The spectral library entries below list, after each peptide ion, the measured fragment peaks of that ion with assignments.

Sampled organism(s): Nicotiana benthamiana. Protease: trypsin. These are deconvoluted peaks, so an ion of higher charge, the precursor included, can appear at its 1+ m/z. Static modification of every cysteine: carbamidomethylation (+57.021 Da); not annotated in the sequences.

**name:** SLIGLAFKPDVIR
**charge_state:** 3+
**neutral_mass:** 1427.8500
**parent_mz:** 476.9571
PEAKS
173.128 : 999 = a2,
1115.656 : 941 = y10,
599.351 : 841 = y5,
953.405 : 815,
1228.740 : 714 = y11,
945.550 : 400 = y8,
129.102 : 390,
874.512 : 383 = y7,
201.123 : 358 = b2,
120.081 : 341 = Imm-F,
727.446 : 329 = y6,
1058.635 : 208 = y9,
242.150 : 176 = int. GLA,
171.113 : 157 = int. IG,
175.119 : 139 = y1,
143.118 : 138 = int. IG-CO,
387.271 : 118 = y3,
123.080 : 114,
385.256 : 107,
276.170 : 97 = int. FK,
741.425 : 93,
284.197 : 85 = int. LIG,
169.086 : 80,
478.674 : 79,
110.071 : 78,
1069.425 : 69,
115.075 : 67,
389.219 : 66 = int. GLAF,
132.102 : 62,
936.387 : 56,
113.059 : 55,
101.060 : 55,
173.092 : 54,
139.075 : 54,
189.123 : 54,
169.134 : 53,
197.128 : 53,
145.097 : 53,
185.165 : 52 = int. VI-CO,
128.107 : 50,
147.113 : 49,
502.298 : 49 = y4,
1041.430 : 47,
336.190 : 45,
935.470 : 42,
137.096 : 42,
101.071 : 41,
136.076 : 39,
628.340 : 39,
111.080 : 39,
109.065 : 38,
151.075 : 38,
155.082 : 37,
153.091 : 37,
284.124 : 36,
213.160 : 36 = int. VI,
155.106 : 34,
125.060 : 33,
130.086 : 33,
165.091 : 33,
355.232 : 32 = int. IGLA,
199.180 : 31,
205.097 : 31,
185.129 : 30 = int. LA
Posterior probability: 99%

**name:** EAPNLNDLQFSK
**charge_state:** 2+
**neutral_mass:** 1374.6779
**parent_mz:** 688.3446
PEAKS
256.166 : 999,
185.128 : 986,
1007.479 : 936,
1175.605 : 914 = y10,
879.419 : 877,
157.133 : 619,
990.453 : 497,
1120.561 : 431,
1191.603 : 425,
670.394 : 397,
147.113 : 373 = y1,
636.335 : 350,
129.102 : 313 = y1-H2O,
851.426 : 312 = y7,
212.103 : 297,
389.182 : 292,
932.490 : 264,
120.081 : 241 = Imm-F,
964.508 : 236 = y8,
1158.581 : 217 = y10-NH3,
1078.553 : 216 = y9,
765.378 : 212,
918.494 : 210,
242.150 : 208,
101.071 : 205 = Imm-Q,
1176.577 : 193,
1160.596 : 190,
748.372 : 184,
1263.612 : 181,
171.149 : 172,
1047.516 : 171,
360.224 : 168,
175.119 : 155,
489.267 : 148,
341.255 : 147,
201.123 : 144,
136.076 : 144,
199.144 : 129,
861.463 : 128,
173.128 : 128,
737.385 : 121 = y6,
381.215 : 118 = y3,
211.144 : 116,
130.086 : 109 = y1-NH3,
1174.590 : 109,
216.098 : 108,
488.251 : 103,
1114.548 : 102,
1061.534 : 98 = y9-NH3,
369.250 : 92,
1113.535 : 91,
234.144 : 89 = y2,
173.092 : 85 = a2,
989.467 : 84,
495.737 : 82,
495.235 : 80,
1096.599 : 77,
1141.566 : 77,
102.055 : 74 = a1,
1262.640 : 72,
1357.709 : 69,
261.124 : 69,
622.360 : 67 = y5,
110.071 : 64
Posterior probability: 99%

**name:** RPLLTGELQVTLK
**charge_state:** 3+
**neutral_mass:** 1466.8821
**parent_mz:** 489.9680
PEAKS
777.425 : 999,
173.128 : 701,
678.356 : 363,
201.123 : 322,
550.298 : 192,
767.440 : 182 = b7,
120.081 : 139,
129.102 : 126 = y1-H2O,
702.367 : 126,
480.329 : 123 = b4,
147.113 : 120 = y1,
516.288 : 112,
175.119 : 100 = b3-H2O++,
367.245 : 95 = b3,
229.154 : 93,
571.339 : 90 = y5-NH3,
102.055 : 89 = Imm-E,
588.371 : 88 = y5,
435.271 : 88,
701.454 : 85 = y6,
496.230 : 81,
162.091 : 77,
638.398 : 75 = b6,
459.254 : 75,
661.331 : 69,
460.313 : 67 = y4,
887.519 : 65 = y8,
101.071 : 64 = Imm-Q,
136.076 : 64,
860.454 : 63,
977.534 : 62,
159.091 : 54,
609.315 : 53,
361.245 : 53 = y3,
458.251 : 52,
130.086 : 52 = y1-NH3,
241.154 : 50,
228.134 : 49,
249.123 : 44,
260.197 : 42 = y2,
581.377 : 42 = b5,
259.105 : 39,
157.133 : 38,
452.334 : 37 = a4,
749.429 : 36 = b7-H2O,
294.148 : 36,
719.409 : 35,
792.502 : 33,
277.117 : 32,
128.107 : 31,
694.348 : 30,
789.400 : 30,
197.128 : 29,
199.180 : 29,
407.232 : 28,
110.071 : 28,
739.445 : 28 = a7,
291.163 : 28,
159.077 : 27,
322.187 : 26,
187.071 : 25,
300.192 : 24,
186.087 : 24,
169.133 : 24
Posterior probability: 99%

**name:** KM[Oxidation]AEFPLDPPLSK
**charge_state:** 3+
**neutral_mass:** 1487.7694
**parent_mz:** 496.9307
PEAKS
880.398 : 999,
541.334 : 929 = y5,
623.285 : 791 = b5,
689.394 : 531,
682.333 : 460,
797.360 : 413,
128.107 : 367,
120.081 : 356 = Imm-F,
173.128 : 323,
522.302 : 276,
462.266 : 252,
175.119 : 246,
197.128 : 245,
263.139 : 221,
129.102 : 201 = y1-H2O,
169.134 : 192,
215.139 : 180,
326.171 : 140 = int. PLD,
836.432 : 140,
180.102 : 134,
312.155 : 133,
112.112 : 129,
1286.625 : 129,
201.123 : 128,
147.113 : 127 = y1,
854.383 : 126,
136.076 : 118,
444.283 : 117 = y4,
358.208 : 116,
322.187 : 114,
199.071 : 110,
750.378 : 107,
656.361 : 106 = y6,
575.352 : 106,
909.515 : 104,
183.149 : 103,
878.469 : 102,
435.271 : 95,
749.456 : 95,
349.184 : 94,
171.076 : 93,
211.144 : 91,
878.501 : 91,
193.134 : 90,
745.435 : 86,
244.165 : 83,
199.180 : 83,
794.399 : 80,
185.165 : 79,
102.055 : 76 = Imm-E,
975.466 : 74,
133.043 : 73,
243.134 : 69,
187.144 : 69,
159.076 : 69,
866.499 : 67 = y8,
476.218 : 66 = b4,
523.319 : 65 = y5-H2O,
508.286 : 63,
559.287 : 63 = b5-CH4SO,
766.385 : 62,
110.071 : 62,
578.294 : 61,
772.433 : 60
Posterior probability: 99%